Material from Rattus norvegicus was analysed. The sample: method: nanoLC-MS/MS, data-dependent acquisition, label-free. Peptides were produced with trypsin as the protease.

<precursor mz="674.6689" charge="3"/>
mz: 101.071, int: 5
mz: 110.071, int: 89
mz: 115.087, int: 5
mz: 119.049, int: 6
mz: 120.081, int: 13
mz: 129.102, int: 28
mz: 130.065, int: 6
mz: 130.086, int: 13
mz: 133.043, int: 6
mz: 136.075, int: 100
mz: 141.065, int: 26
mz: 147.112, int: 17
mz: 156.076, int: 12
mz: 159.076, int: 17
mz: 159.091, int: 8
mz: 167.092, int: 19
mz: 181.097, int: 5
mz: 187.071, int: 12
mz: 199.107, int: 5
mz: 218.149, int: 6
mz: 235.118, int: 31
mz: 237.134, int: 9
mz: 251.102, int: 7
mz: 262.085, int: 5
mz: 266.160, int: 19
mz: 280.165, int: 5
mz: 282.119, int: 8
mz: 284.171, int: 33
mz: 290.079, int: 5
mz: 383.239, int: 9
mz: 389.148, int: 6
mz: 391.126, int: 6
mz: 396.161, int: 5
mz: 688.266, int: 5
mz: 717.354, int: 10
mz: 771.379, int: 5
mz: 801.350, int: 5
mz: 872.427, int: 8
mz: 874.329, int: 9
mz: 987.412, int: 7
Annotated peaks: 101.071 (Imm-Q), 110.071 (Imm-H), 129.102 (y1-H2O), 130.086 (y1-NH3), 147.112 (y1), 159.091 (Imm-W), 218.149 (y2), 235.118 (b2), 237.134 (y4-H2O 2+), 717.354 (y6)
What it could be:
#1 HPTVLQNTDGKNPESWAK (60%)